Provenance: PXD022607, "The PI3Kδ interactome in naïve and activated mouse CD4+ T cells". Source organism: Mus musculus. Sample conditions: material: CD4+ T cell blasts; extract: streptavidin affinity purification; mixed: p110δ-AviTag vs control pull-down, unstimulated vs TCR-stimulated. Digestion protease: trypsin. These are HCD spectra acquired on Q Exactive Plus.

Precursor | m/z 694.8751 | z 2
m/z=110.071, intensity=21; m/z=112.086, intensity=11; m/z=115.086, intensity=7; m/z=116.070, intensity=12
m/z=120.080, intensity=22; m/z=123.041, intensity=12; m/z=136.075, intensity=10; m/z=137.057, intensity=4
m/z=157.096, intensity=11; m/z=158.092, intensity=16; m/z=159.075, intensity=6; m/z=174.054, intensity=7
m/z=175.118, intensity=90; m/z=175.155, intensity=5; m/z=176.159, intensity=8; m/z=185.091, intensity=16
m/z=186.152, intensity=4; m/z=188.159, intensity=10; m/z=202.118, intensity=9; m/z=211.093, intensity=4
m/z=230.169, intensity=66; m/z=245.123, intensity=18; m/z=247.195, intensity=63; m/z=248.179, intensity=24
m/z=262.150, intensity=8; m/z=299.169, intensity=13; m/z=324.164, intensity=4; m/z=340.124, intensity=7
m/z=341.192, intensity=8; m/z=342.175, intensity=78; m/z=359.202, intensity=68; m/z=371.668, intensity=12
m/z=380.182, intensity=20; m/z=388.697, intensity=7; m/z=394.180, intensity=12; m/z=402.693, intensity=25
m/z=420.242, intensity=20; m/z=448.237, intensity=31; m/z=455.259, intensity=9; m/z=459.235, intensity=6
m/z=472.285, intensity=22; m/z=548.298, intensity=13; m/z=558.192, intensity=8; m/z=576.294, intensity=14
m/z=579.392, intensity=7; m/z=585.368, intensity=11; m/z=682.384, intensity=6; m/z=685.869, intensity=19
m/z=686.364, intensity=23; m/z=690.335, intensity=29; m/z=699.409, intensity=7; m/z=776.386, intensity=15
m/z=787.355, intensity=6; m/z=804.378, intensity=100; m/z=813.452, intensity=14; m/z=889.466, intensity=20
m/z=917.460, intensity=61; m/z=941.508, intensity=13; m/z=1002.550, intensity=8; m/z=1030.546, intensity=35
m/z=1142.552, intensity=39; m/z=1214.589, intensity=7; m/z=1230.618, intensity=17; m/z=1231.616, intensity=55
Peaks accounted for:
mz,ion
112.086,immonium R-NH3
157.096,internal-PS-CO
158.092,y1-NH3+
175.118,y1+
185.091,internal-PS
230.169,whole tag
245.123,y2-NH3+
262.150,y2+
341.192,y3-H2O+
342.175,y3-NH3+
359.202,y3+
420.242,a1+
448.237,b1+
455.259,y4-NH3+
472.285,y4+
548.298,a2+
576.294,b2+
585.368,y5+
682.384,y6-NH3+
685.869,parent-H2O++
686.364,parent-NH3++
690.335,b3+
699.409,y6+
776.386,a4+
787.355,b4-NH3+
804.378,b4+
813.452,y7+
889.466,a5+
917.460,b5+
941.508,y8+
1002.550,a6+
1030.546,b6+
Call: [+229.1629]-W[+31.9898]QNNLLPSR
Confidence: highly likely, 90%
PTMs: a TMT 6/10/11-plex tag on the N-terminus and dioxidation on W1
Monoisotopic mass: 1387.7411 Da
Precursor error: -3.9 ppm
Bond coverage: 8 of 8
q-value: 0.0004
Taxon: Mus musculus
Order not shown by the fragments: none